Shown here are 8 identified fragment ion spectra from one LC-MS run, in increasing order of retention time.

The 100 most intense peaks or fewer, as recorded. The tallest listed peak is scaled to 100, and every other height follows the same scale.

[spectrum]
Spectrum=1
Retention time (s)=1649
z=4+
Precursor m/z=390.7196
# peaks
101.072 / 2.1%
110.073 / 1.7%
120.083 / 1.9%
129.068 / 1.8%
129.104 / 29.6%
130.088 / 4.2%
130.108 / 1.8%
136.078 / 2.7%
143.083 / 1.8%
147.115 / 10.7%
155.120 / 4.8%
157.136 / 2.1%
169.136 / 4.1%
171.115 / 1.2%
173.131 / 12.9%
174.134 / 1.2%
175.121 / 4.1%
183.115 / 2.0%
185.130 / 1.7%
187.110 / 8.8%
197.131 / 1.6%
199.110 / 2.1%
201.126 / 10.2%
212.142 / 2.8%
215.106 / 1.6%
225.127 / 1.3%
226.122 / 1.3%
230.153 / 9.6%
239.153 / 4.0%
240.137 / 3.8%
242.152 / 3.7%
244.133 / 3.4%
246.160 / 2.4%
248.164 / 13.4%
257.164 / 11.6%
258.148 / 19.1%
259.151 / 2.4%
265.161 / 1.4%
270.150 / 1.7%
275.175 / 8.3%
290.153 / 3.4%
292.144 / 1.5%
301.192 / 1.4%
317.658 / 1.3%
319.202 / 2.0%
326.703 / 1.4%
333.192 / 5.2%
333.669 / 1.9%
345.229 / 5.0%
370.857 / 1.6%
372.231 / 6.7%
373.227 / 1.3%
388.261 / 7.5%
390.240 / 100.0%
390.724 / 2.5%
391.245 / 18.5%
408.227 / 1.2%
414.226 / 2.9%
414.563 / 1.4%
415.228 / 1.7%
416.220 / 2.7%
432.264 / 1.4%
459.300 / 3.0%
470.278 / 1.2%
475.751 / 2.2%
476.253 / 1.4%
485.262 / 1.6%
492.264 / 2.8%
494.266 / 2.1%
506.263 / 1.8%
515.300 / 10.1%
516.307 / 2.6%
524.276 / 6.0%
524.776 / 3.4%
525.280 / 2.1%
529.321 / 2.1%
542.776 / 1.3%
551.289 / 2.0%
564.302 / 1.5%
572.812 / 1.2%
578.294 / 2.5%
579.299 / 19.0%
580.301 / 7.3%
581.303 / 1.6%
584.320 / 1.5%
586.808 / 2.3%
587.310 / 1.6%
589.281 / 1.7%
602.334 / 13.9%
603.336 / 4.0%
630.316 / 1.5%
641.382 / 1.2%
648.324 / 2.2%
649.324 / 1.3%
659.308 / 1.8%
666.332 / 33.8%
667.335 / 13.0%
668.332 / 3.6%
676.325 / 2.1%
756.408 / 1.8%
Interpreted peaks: immonium Q (101.07), y1-H2O (129.10), y1-NH3 (130.09), y1-H2O 13C (130.11), y1 (147.12), b2-H2O (212.14), b2 (230.15), y2-H2O (257.16), y2-NH3 (258.15), y2-NH3 13C (259.15), y2 (275.18), b3 (301.19), y3 (388.26), b4 (416.22), y4 (459.30), b9-H2O^2+ (485.26), b9^2+ (494.27), b10-NH3^2+ (542.78), b10^2+ (551.29), b11-NH3^2+ (578.29), b11^2+ (586.81), b11^2+ 13C (587.31), b6 (659.31)
Possible sequences:
- TKADQDKLSNAIQK [99%]
Further peaks fit a co-eluting peptide: ISSM[+15.9949]VAR, charge 2, m/z 390.21; its peaks: y1 (175.12), b2 (201.13), y2 (246.16), y3 (345.23), y4 (492.26), y5 (579.30), y6 (666.33)

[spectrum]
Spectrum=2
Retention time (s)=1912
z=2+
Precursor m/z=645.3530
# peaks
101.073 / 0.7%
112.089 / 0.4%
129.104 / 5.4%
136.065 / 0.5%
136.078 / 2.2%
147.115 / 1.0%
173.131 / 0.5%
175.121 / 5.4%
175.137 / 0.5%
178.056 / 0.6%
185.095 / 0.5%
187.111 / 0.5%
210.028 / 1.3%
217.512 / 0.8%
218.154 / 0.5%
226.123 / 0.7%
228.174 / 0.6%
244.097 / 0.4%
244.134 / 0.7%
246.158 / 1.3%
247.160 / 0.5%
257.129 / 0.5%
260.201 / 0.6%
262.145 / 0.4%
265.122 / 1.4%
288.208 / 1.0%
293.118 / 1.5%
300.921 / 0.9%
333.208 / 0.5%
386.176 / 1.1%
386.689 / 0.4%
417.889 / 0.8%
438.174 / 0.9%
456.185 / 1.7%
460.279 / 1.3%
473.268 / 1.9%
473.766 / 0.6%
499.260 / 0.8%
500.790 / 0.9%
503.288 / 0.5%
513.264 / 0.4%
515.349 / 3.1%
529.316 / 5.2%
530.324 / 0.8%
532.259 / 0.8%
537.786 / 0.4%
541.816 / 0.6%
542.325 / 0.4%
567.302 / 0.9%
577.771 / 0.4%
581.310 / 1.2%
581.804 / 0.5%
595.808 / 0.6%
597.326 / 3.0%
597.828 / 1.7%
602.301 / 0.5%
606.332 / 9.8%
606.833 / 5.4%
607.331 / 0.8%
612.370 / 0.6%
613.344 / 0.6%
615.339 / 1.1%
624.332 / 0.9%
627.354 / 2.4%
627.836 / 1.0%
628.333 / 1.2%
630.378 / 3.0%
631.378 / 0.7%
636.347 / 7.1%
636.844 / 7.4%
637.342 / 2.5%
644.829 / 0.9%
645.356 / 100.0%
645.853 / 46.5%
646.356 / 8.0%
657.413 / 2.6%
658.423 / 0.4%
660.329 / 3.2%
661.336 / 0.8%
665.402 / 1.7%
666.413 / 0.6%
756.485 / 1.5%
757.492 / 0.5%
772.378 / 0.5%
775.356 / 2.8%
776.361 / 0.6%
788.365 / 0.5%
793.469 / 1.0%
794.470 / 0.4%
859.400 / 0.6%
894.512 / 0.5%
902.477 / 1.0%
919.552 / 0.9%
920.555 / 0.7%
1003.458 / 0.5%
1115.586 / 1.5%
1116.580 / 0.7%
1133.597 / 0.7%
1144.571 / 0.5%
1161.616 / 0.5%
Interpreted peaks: immonium R-NH3 (112.09), y1 (175.12), y8^2+ (473.27), y8^2+ 13C (473.77), y4 (515.35), y9^2+ (537.79), y10^2+ (581.31), y5-H2O (612.37), y5-NH3 (613.34), y5 (630.38), y5 13C (631.38), parent-H2O^2+ (636.35), parent-NH3^2+ (636.84), parent-NH3^2+ 13C (637.34), parent^2+ (645.36), parent^2+ 13C (645.85), parent^2+ 13C2 (646.36), b6 (660.33), b6 13C (661.34), b7 (775.36), b7 13C (776.36), b10 (1115.59), b10 13C (1116.58), y10-NH3 (1144.57), y10 (1161.62)
Possible sequences:
- KSESLDDALRR [98%]

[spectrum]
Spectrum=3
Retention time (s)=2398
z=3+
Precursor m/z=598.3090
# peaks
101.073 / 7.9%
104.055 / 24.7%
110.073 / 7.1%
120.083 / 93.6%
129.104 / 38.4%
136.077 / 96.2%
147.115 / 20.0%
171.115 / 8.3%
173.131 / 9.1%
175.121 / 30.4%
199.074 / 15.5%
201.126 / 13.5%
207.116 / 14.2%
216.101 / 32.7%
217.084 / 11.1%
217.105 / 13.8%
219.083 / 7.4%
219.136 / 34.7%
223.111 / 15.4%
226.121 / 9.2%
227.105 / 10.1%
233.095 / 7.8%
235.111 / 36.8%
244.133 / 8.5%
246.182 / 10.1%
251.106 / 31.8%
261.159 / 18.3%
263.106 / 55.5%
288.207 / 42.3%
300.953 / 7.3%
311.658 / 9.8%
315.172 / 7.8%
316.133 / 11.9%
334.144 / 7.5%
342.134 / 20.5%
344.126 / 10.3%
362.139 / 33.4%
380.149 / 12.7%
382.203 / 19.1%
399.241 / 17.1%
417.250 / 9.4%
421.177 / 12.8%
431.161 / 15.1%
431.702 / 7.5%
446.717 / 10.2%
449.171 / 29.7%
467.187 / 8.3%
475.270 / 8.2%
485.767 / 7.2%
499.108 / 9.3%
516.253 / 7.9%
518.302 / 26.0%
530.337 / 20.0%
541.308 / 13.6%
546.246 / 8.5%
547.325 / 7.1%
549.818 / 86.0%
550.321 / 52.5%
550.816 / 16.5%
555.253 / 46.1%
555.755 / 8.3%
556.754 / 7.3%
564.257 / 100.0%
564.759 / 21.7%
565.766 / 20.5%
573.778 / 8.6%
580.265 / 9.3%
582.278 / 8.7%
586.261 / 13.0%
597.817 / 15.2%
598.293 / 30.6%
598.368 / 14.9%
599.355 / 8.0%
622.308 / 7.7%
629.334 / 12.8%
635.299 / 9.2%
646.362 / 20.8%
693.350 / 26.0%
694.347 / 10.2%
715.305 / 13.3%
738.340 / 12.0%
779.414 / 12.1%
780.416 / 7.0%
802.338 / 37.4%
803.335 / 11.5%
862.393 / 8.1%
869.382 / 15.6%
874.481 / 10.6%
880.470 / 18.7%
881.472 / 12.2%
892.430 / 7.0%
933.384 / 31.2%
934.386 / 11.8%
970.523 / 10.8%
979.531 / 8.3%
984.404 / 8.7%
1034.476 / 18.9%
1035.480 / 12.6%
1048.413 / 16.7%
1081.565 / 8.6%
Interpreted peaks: immonium Q (101.07), immonium M (104.06), immonium F (120.08), y1-H2O (129.10), y1 (147.12), y2-NH3 (244.13), y2 (261.16), b5^2+ (311.66), y6-NH3^2+ (315.17), b4 (475.27), y5 (518.30), b5 (622.31), y6-NH3 (629.33), y6 (646.36), b6 (693.35), y8 (874.48), b9 (1034.48), b9 13C (1035.48)
Possible sequences:
- KAQFM[+15.9949]APEDIQSAVNK [99%]
Further peaks fit a co-eluting peptide: TNVTTMTSIAR, charge 2, m/z 597.82; its peaks: y1 (175.12), b2 (216.10), y5 (547.33), y7 (779.41), y8 (880.47), y9 (979.53)

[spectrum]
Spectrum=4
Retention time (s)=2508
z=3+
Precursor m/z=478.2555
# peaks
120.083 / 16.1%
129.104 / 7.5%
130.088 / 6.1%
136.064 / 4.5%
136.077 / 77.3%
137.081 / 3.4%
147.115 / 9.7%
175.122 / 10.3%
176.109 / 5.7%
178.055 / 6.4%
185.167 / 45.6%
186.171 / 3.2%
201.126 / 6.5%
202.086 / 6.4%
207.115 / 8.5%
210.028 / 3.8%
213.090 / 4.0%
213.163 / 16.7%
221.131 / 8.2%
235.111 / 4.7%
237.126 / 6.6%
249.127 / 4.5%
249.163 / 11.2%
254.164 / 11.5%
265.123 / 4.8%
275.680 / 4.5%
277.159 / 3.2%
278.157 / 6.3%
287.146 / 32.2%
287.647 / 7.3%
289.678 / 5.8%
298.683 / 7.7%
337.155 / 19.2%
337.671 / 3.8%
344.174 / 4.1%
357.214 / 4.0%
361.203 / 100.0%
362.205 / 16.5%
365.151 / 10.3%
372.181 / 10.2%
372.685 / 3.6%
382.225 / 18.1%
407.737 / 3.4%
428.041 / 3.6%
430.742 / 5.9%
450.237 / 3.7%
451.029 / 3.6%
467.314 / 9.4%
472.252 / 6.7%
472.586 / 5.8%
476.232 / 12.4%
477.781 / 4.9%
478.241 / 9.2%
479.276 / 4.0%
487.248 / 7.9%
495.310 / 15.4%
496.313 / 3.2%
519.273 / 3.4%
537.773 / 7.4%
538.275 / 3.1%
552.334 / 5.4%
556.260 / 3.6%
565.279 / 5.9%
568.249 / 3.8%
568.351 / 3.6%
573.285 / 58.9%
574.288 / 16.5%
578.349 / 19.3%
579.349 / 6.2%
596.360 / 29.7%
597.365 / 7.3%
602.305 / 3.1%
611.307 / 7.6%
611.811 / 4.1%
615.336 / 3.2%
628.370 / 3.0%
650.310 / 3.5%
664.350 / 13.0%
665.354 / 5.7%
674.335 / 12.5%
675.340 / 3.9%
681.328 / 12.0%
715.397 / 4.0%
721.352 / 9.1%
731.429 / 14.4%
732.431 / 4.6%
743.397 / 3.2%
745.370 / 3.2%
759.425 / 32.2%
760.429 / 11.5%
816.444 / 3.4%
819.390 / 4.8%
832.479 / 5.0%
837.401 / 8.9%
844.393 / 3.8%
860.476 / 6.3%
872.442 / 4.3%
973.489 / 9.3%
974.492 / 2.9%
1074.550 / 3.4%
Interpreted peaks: immonium Y (136.08), immonium Y 13C (137.08), y1 (175.12), internal PD (213.09), internal TY-CO (237.13), b2 (254.16), internal TY (265.12), y4^2+ (287.15), y4^2+ 13C (287.65), b5-H2O^2+ (289.68), b5^2+ (298.68), y5^2+ (337.67), y2-NH3 (344.17), y2 (361.20), y2 13C (362.21), b3 (382.23), b7^2+ (430.74), a4 (467.31), parent-H2O^3+ (472.25), parent-H2O^3+ 13C (472.59), y3 (476.23), b4 (495.31), b4 13C (496.31), y4-NH3 (556.26), y4 (573.29), y4 13C (574.29), b5-H2O (578.35), b5-H2O 13C (579.35), b5 (596.36), b5 13C (597.37), y5 (674.34), y5 13C (675.34), a6 (731.43), a6 13C (732.43), b6 (759.43), b6 13C (760.43), y6-H2O (819.39), a7 (832.48), y6 (837.40), b7 (860.48)
Possible sequences:
- RPQLTYTPDWR [99%]
Further peaks fit a co-eluting peptide: LVFTTEQHSIMK, charge 3, m/z 478.59; its peaks: y1 (147.12), b2 (213.16), y2 (278.16), y5 (615.34), y6 (743.40), y7 (872.44), y8 (973.49)

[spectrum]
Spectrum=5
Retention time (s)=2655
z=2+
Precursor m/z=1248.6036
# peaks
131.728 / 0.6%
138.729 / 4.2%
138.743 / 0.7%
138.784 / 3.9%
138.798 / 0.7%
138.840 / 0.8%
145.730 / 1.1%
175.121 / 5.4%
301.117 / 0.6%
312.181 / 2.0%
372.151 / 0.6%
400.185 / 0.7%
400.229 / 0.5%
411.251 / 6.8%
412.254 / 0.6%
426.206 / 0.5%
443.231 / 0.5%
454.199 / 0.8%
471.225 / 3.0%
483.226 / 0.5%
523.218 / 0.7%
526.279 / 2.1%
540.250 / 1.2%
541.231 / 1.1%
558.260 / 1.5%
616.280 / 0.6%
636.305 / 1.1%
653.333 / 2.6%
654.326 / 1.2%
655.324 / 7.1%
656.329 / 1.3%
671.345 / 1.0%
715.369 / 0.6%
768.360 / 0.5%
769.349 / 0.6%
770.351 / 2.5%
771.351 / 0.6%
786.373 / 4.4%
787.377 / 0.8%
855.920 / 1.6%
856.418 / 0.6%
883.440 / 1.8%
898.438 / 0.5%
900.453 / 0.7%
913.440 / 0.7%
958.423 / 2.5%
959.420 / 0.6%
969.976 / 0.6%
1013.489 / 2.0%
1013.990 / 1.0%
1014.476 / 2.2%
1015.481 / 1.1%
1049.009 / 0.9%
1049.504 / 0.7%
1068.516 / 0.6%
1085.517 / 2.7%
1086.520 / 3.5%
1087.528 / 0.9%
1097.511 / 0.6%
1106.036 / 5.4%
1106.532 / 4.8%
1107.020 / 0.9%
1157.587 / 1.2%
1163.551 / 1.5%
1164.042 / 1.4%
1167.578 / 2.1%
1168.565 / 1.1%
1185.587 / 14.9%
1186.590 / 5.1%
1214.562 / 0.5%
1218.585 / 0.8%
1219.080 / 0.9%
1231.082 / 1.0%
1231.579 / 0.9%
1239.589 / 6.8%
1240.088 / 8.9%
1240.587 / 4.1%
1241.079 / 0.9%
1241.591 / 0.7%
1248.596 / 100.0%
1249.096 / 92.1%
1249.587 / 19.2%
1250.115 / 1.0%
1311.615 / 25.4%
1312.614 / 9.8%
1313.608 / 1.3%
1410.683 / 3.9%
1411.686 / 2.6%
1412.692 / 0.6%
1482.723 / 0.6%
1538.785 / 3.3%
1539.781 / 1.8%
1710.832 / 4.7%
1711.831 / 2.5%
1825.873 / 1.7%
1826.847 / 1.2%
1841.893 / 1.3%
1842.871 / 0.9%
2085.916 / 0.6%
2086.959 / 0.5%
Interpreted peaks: y1 (175.12), internal DNA (301.12), y2 (312.18), b4 (400.19), y3 (411.25), y3 13C (412.25), a5 (443.23), b5-NH3 (454.20), b5 (471.23), y4 (526.28), b6-H2O (540.25), b6-NH3 (541.23), b6 (558.26), b7-H2O (653.33), y5 (655.32), y5 13C (656.33), b7 (671.35), b8-H2O (768.36), b8-NH3 (769.35), y6 (770.35), y6 13C (771.35), b8 (786.37), b8 13C (787.38), y15^2+ (855.92), y15^2+ 13C (856.42), y7 (883.44), y16^2+ (913.44), b10 (958.42), b10 13C (959.42), y17^2+ (969.98), y18^2+ (1013.49), y18^2+ 13C (1013.99), y8 (1014.48), y8 13C (1015.48), y19^2+ (1049.01), y19^2+ 13C (1049.50), b11-H2O (1068.52), y9 (1085.52), b11 (1086.52), b11 13C (1087.53), y20-NH3^2+ (1097.51), y20^2+ (1106.04), y20^2+ 13C (1106.53), a12 (1157.59), y21^2+ (1163.55), b12-H2O (1167.58), b12-NH3 (1168.57), b12 (1185.59), b12 13C (1186.59), y10 (1214.56), parent-H2O^2+ (1239.59), parent-H2O^2+ 13C (1240.09), parent-H2O^2+ 13C2 (1240.59), parent-H2O^2+ 13C3 (1241.08), parent^2+ (1248.60), parent^2+ 13C (1249.10), parent^2+ 13C2 (1249.59), y11 (1311.62), y11 13C (1312.61), y11 13C2 (1313.61), y12 (1410.68), y12 13C (1411.69), y12 13C2 (1412.69), b15 (1482.72), y13 (1538.79), y13 13C (1539.78), y15 (1710.83), y15 13C (1711.83), y16 (1825.87), b18 (1841.89)
Possible sequences:
- AVDNASIDGDKVPEAMIDEDVHR [99%]

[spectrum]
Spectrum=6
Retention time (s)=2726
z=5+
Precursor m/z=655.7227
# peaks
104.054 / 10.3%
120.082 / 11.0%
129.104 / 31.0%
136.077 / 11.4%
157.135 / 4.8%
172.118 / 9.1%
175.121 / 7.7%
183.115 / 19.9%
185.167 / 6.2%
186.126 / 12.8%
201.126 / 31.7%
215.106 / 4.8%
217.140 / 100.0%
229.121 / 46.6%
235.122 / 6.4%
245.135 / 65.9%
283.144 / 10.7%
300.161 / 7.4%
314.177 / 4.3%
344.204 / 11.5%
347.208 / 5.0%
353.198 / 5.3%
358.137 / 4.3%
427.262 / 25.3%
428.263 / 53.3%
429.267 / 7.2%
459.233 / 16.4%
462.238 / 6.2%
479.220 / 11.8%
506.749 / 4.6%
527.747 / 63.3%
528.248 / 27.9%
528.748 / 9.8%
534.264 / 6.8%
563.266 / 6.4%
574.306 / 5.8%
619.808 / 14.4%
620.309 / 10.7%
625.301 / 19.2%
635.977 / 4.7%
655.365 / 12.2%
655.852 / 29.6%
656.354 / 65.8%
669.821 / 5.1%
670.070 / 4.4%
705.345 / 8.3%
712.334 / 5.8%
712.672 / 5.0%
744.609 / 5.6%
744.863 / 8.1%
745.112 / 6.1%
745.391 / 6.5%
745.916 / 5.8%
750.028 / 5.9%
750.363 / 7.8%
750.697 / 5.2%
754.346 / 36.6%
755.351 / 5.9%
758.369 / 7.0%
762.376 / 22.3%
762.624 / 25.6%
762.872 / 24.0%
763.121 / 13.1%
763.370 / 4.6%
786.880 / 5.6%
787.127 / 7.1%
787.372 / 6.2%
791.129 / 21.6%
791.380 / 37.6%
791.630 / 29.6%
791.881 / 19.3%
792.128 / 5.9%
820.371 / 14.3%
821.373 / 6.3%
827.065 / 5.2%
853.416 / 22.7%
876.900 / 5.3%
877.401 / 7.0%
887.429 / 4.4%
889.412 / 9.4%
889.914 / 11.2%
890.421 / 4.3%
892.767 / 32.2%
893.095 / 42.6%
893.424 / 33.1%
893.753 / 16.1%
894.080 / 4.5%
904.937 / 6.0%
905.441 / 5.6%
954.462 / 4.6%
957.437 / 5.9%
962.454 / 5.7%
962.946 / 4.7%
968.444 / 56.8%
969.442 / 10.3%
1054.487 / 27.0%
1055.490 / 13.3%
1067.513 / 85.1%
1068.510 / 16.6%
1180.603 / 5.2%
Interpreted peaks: immonium M (104.05), immonium F (120.08), immonium Y (136.08), y1 (175.12), a2 (201.13), b2 (229.12), b3 (300.16), internal DANG (358.14), y8^2+ (479.22), y9^2+ (527.75), y9^2+ 13C (528.25), y9^2+ 13C2 (528.75), y10^2+ (563.27), y5 (574.31), y11^2+ (619.81), y11^2+ 13C (620.31), y17^3+ (635.98), y6 (705.35), y19^3+ (712.33), y19^3+ 13C (712.67), y20^3+ (750.03), y20^3+ 13C (750.36), y20^3+ 13C2 (750.70), y7 (820.37), y7 13C (821.37), y16^2+ (889.41), y16^2+ 13C (889.91), y16^2+ 13C2 (890.42), y24^3+ (892.77), y24^3+ 13C (893.10), y24^3+ 13C2 (893.42), y24^3+ 13C3 (893.75), y8 (957.44), y9 (1054.49), y9 13C (1055.49)
Possible sequences:
- LDANGKPTTELNDKGGYFDLAPHDMGENVR [99%]
Further peaks fit a co-eluting peptide: MIVDVEYDATR, charge 2, m/z 656.32; its peaks: b2 (245.14), b3 (344.20), y3 (347.21), b4 (459.23), y4 (462.24), y5 (625.30), y6 (754.35), y7 (853.42), y8 (968.44), y9 (1067.51), y10 (1180.60)

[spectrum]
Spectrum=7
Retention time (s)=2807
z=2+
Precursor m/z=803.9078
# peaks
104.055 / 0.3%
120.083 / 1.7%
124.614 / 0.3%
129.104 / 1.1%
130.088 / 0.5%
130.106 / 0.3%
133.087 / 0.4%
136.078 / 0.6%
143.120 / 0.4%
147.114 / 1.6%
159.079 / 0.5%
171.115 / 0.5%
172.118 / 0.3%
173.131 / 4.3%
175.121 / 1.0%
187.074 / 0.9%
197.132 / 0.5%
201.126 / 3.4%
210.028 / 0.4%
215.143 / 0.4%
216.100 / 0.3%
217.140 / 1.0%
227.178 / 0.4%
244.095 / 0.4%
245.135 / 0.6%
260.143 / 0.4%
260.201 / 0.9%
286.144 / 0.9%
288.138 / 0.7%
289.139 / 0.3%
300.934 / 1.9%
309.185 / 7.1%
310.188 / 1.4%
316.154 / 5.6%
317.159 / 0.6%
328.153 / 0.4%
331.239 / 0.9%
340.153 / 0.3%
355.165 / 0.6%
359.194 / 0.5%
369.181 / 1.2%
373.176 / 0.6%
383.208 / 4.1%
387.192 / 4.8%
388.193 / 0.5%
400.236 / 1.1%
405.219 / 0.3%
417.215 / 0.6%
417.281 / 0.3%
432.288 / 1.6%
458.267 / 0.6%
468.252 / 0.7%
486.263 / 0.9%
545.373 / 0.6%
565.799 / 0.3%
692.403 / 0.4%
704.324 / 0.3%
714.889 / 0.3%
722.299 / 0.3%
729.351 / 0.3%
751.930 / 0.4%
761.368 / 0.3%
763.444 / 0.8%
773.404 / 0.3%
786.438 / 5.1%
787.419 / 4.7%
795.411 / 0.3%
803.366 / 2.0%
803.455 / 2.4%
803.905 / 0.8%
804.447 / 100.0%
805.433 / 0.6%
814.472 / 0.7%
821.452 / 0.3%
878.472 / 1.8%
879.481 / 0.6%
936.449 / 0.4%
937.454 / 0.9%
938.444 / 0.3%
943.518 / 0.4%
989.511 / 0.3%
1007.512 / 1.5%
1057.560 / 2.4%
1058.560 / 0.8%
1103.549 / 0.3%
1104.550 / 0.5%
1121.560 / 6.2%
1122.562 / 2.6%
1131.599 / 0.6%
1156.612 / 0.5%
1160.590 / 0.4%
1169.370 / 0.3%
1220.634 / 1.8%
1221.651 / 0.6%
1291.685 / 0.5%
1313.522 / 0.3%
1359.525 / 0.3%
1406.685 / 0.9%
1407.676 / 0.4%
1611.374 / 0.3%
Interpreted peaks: immonium M (104.06), y1-H2O (129.10), y1-NH3 (130.09), y1-H2O 13C (130.11), internal AV-CO (143.12), y1 (147.11), internal DA-CO (159.08), internal AV (171.12), a2 (173.13), internal DA (187.07), internal IT-H2O (197.13), b2 (201.13), internal IT (215.14), internal NE-CO (216.10), internal NE (244.10), y2 (260.20), internal DAV (286.14), b3 (316.15), b3 13C (317.16), y3 (331.24), a4 (359.19), b4-H2O (369.18), b4 (387.19), b4 13C (388.19), y4 (432.29), a5 (458.27), b5-H2O (468.25), b5 (486.26), y5 (545.37), y6 (692.40), b7 (729.35), y7 (763.44), parent-NH3^2+ (795.41), y8-CH4SO (814.47), y8 (878.47), y8 13C (879.48), y9-CH4SO (943.52), y9-H2O (989.51), y9 (1007.51), y10-CH4SO (1057.56), y10-CH4SO 13C (1058.56), y10-H2O (1103.55), y10-NH3 (1104.55), y10 (1121.56), y10 13C (1122.56), y11 (1220.63), y12 (1291.69), y13 (1406.69), y13 13C (1407.68)
Possible sequences:
- SLDAVNEDAM[+15.9949]ITALK [90%]

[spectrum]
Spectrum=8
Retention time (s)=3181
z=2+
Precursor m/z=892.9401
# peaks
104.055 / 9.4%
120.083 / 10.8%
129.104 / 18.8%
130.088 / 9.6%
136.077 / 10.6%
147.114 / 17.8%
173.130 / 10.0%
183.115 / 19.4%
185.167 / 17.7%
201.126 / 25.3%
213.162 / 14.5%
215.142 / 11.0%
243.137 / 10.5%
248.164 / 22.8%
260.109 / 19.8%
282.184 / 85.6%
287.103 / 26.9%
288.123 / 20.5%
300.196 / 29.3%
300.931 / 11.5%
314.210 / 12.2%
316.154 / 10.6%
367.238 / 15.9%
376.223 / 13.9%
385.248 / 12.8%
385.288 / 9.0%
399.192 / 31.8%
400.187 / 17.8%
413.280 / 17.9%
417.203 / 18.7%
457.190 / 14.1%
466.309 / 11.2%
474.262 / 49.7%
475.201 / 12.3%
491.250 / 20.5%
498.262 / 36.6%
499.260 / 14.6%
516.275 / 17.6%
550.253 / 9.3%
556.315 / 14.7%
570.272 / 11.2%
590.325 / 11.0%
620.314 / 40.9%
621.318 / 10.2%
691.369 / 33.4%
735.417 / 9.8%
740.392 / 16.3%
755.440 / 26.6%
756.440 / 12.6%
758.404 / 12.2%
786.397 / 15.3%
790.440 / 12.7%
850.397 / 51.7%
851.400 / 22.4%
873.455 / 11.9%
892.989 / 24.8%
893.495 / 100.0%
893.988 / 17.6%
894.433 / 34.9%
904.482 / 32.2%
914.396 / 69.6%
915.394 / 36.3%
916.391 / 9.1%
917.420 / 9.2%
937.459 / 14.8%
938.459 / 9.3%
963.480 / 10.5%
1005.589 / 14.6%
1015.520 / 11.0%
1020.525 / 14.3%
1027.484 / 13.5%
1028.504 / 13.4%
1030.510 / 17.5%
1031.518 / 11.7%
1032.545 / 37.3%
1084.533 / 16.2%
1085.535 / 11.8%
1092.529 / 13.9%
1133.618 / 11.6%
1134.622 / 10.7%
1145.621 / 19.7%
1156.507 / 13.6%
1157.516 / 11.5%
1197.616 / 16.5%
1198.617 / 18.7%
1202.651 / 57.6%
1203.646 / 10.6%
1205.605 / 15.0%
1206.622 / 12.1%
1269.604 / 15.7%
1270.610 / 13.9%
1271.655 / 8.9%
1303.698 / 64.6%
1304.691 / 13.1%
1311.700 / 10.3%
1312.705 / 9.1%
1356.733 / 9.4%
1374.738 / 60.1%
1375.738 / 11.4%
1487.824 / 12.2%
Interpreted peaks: immonium M (104.06), immonium Y (136.08), b3 (316.15), b4-H2O (399.19), b4 (417.20), b5-H2O (498.26), b5 (516.28), b7-H2O (740.39), b7 (758.40), y7-CH4SO (850.40), y7-CH4SO 13C (851.40), y7 (914.40), y7 13C (915.39), y7 13C2 (916.39), y8-CH4SO (963.48), y8 (1027.48), y9-CH4SO (1092.53), y10 (1269.60), y10 13C (1270.61), y11-CH4SO (1304.69)
Possible sequences:
- SDLTVIEIPYGQM[+15.9949]M[+15.9949]R [95%]

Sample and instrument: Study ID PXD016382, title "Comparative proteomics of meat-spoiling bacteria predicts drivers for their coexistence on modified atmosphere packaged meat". Recorded for this sample: material: bacterial cells; medium: meat simulation medium; time: exponential growth phase. Proteins were cut into peptides with trypsin. Data were collected with HCD fragmentation on Q Exactive HF-X.